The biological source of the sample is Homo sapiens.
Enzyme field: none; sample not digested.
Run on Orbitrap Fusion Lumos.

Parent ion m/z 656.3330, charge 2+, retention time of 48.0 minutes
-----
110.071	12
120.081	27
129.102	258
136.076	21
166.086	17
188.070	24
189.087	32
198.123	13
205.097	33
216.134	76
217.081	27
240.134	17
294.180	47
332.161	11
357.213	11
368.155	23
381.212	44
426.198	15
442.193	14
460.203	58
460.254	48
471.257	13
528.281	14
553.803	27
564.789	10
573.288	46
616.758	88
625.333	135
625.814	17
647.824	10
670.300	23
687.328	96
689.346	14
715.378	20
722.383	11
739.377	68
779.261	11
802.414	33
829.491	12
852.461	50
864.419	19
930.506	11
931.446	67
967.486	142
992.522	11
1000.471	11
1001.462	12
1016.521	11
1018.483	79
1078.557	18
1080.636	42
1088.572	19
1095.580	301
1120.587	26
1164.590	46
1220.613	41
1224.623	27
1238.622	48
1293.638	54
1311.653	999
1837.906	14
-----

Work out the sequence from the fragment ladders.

Precursor at m/z 656.3330 and 2+, hence neutral mass 1310.651 Da.

With water plus a proton (19.018) as the starting point, the y ladder from the C-terminus reads:
y1 166.086: +147.068 = F
y2 294.180: +128.094 = K
y3 381.212: +87.032 = S
y4 528.281: +147.069 = F
y5 625.333: +97.052 = P
y6 739.377: +114.044 = N
y7 852.461: +113.084 = L/I
y8 967.486: +115.025 = D
y9 1095.580: +128.094 = K
y10 1224.623: +129.043 = E
MH+ minus the last y ion: 87.04 = S

b ions: N-terminus first, starting mass one proton (1.007):
b2 217.081: +216.074 = a gap that could be C + L/I, or D + T, or E + S
b4 460.203: +243.122 = a gap that could be D + K, or R + S
b5 573.288: +113.085 = L/I
b6 687.328: +114.040 = N
b8 931.446: +244.118 = a gap that could be F + P, or L/I + M
b9 1018.483: +87.037 = S
Step from the final b ion to the whole peptide (MH+ - H2O): 275.17 = a gap that could be F + K

SEKDINPFSKF, calculated mass 1310.651 Da, is the peptide that was matched. The mass differences alone cannot distinguish L from I.

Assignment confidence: 99%
Peak annotations:
immonium F	120.081
y1	166.086
a2	189.087
b2	217.081
y2	294.180
internal PFS	332.161
internal KDI	357.213
y3	381.212
b4-H2O	442.193
b4	460.203
internal PFSK	460.254
internal KDIN	471.257
y4	528.281
b10-H2O^2	564.789
b5	573.288
y5	625.333
precursor-NH3^2	647.824
b6-NH3	670.300
b6	687.328
y6	739.377
y7	852.461
b8	931.446
y8	967.486
b9-H2O	1000.471
b9-NH3	1001.462
b9	1018.483
y9-NH3	1078.557
y9	1095.580
y10	1224.623
precursor	1311.653